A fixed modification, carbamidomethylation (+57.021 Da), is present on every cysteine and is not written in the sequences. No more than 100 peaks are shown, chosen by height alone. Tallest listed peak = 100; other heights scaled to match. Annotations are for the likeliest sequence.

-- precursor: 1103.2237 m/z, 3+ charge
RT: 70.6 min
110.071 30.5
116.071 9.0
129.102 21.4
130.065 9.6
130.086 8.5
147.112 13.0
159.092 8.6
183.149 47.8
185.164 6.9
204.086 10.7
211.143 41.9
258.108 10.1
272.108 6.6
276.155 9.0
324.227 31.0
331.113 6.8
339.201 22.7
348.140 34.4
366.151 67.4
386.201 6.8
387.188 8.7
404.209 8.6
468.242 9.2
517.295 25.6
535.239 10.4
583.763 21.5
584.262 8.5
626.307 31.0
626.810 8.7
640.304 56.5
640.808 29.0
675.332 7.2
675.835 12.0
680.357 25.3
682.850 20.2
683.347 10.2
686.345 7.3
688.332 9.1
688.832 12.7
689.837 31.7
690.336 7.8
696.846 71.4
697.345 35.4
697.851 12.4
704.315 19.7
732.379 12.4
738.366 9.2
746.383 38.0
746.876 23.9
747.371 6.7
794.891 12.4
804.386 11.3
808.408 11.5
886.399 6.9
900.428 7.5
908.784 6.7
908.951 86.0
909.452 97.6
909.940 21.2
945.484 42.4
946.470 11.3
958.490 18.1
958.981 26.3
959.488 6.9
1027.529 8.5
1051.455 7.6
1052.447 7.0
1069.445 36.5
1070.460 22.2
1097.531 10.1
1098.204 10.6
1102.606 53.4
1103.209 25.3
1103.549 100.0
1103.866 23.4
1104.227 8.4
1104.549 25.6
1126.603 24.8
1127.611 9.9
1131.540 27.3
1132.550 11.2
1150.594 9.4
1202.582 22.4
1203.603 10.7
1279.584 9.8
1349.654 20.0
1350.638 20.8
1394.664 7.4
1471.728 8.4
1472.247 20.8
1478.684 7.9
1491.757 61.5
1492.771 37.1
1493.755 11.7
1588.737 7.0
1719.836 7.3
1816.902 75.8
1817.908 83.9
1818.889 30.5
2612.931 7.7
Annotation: 110.071 immonium H, 129.102 y1-H2O, 130.065 y2-NH3^2, 130.086 y1-NH3, 147.112 y1, 159.092 immonium W, 183.149 internal PI-CO, 211.143 internal PI, 258.108 internal QE, 276.155 y2, 324.227 internal PIL, 339.201 internal PLQ, 348.140 b3-H2O, 366.151 b3, 386.201 y3-H2O, 387.188 y3-NH3, 404.209 y3, 468.242 internal PLQE, 517.295 y4, 535.239 b9^2, 583.763 b10^2, 584.262 b10^2 M+1, 640.304 b11^2, 640.808 b11^2 M+1, 675.332 y10^2, 680.357 y5, 686.345 internal PLQEFA, 688.332 b12-NH3^2, 688.832 b12-NH3^2 M+1, 696.846 b12^2, 697.345 b12^2 M+1, 697.851 b12^2 M+2, 746.383 b13^2, 794.891 y12-H2O^2, 808.408 y6, 900.428 y14-NH3^2, 908.951 y14^2, 909.452 y14^2 M+1, 945.484 y7, 958.490 y15^2, 1051.455 b9-H2O, 1069.445 b9, 1097.531 parent-NH3^3, 1131.540 y8, 1132.550 y8 M+1, 1202.582 y9, 1279.584 b11, 1349.654 y10, 1471.728 y24^2, 1478.684 y11, 1491.757 b13, 1492.771 b13 M+1, 1588.737 y12-H2O, 1719.836 y13, 1816.902 y14, 1817.908 y14 M+1
What it could be:
1) NNHPSKFEDPILVPLQEFAWHQYLQEK	99%
PTMs: none | Share of listed intensity explained: 66% | Bonds covered: 18 of 26 | Species: Homo sapiens | Observed mass: 3306.649 Da | Residues the ladder does not order: N1-H3, P4-D9, L15-Q16

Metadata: The sample was prepared from Homo sapiens. The sample: material: ejaculated spermatozoa. Proteins were proteolysed with trypsin. Fragmentation method: HCD.